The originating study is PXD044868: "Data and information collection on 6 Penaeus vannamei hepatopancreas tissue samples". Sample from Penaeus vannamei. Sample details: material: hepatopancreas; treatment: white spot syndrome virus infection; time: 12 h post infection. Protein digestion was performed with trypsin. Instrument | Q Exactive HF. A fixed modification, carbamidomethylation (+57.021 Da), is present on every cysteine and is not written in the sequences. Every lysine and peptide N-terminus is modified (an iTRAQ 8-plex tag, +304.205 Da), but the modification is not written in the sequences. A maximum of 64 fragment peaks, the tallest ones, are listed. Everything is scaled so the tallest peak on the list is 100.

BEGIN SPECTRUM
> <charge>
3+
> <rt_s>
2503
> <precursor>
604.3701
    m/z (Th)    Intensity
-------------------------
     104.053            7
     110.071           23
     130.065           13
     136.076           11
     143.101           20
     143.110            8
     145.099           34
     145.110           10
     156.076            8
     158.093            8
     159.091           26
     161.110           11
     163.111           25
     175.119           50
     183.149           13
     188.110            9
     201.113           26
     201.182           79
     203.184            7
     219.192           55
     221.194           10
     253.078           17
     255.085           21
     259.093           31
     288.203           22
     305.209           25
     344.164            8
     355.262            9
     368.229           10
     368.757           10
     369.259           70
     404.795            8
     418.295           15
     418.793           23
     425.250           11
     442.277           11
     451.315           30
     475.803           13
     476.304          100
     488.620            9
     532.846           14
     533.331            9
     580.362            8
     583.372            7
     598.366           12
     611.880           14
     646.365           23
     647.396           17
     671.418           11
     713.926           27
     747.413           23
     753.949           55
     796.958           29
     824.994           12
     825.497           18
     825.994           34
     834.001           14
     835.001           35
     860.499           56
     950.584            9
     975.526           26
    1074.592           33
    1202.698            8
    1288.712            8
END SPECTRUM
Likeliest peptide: KVDLTGFGPLR
Assignment confidence: 99%
Alternatives: n/a
PTMs: only the fixed ones
Chemical formula: C69[13C]14H139N21[15N]2O21
Theoretical neutral mass: 1810.0926 Da
Error: -2.3 ppm
Matched intensity: 44%
Bond coverage: 10 of 10
Precursor neutral mass: 1810.088 Da
Order not shown by the fragments: none
Annotated peaks: 158.093 is y1-NH3 | 175.119 is y1 | 288.203 is y2 | 305.209 is intact tag | 368.229 is y3-NH3 | 369.259 is b1++ | 418.793 is b2++ | 425.250 is y4-NH3 | 442.277 is y4 | 476.304 is b3++ | 532.846 is b4++ | 583.372 is b5++ | 598.366 is precursor-H2O+++ | 611.880 is b6++ | 646.365 is y6 | 713.926 is b8++ | 747.413 is y7 | 753.949 is b9-NH3++ | 860.499 is y8 | 975.526 is y9 | 1074.592 is y10